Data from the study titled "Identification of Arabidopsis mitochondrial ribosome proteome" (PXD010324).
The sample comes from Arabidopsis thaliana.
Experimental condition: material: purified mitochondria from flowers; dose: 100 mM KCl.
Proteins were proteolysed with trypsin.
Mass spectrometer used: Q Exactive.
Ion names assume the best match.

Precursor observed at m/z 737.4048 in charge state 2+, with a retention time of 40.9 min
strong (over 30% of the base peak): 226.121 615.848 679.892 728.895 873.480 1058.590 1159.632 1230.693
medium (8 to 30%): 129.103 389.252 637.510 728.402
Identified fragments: 389.25 [y3], 873.48 [y7], 1058.59 [y9], 1159.63 [y10], 1230.69 [y11], 615.85 [y11++], 679.89 [y12++], 226.12 [b2-H2O], 728.40 [p-H2O++], 728.90 [p-NH3++]
Call: DKATGKEQNITIR
Assignment confidence: 0.99
Calculated monoisotopic mass: 1472.7947 Da
Measured neutral mass: 1472.795 Da